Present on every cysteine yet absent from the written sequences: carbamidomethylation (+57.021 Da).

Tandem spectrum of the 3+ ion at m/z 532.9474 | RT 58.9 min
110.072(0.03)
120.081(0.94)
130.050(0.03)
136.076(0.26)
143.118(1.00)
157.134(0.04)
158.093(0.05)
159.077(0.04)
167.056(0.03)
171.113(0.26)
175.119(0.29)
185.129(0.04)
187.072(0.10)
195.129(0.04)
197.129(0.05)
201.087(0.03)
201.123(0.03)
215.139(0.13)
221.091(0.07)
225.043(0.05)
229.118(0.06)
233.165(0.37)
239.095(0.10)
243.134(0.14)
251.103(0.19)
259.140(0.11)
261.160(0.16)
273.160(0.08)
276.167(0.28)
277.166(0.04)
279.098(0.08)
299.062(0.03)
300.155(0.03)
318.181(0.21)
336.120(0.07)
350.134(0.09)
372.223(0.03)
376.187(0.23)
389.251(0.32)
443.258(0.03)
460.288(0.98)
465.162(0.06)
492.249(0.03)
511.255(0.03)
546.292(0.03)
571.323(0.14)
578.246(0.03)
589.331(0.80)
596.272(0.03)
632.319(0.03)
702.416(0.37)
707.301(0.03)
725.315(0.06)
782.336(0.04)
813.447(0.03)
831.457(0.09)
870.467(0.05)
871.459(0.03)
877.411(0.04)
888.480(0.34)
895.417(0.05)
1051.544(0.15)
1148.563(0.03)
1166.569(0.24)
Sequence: GIFLDYGELEALTR
Certainty: very strong
Other contenders: none
Modifications: none
Share of listed intensity explained: 93%
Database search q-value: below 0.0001
Organism: Frankia alni
Precursor neutral mass: 1595.820 Da
Ion assignments:
120.081,imm F
136.076,imm Y
143.118,a_2
157.134,int. AL-CO
158.093,y_1-NH3
159.077,int. GE-CO
171.113,b_2
175.119,y_1
185.129,int. AL
187.072,int. GE
195.129,y_3 2+
197.129,int. LT-H2O
201.087,int. EA
201.123,int. LD-CO
215.139,int. LT
221.091,int. YG
229.118,int. LD
233.165,int. IF-CO
243.134,int. EL
251.103,int. DY-CO
259.140,y_2-NH3
261.160,int. IF
276.167,y_2
279.098,int. DY
300.155,int. GEL
318.181,b_3
336.120,int. DYG
350.134,int. YGE
372.223,y_3-NH3
376.187,int. FLD
389.251,y_3
443.258,y_4-NH3
460.288,y_4
465.162,int. DYGE
546.292,b_5
571.323,y_5-H2O
589.331,y_5
702.416,y_6
813.447,y_7-H2O
831.457,y_7
870.467,y_8-H2O
871.459,y_8-NH3
877.411,b_8-H2O
888.480,y_8
895.417,b_8
1051.544,y_9
1148.563,y_10-H2O
1166.569,y_10

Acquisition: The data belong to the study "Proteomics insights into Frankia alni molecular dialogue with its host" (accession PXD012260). This sample is of Frankia alni ACN14a origin. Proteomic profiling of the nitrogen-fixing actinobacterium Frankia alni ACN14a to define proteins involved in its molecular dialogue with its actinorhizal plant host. Sample details: strain: ACN14a. Proteolysis was carried out with trypsin. Tandem mass spectra were obtained on Q Exactive.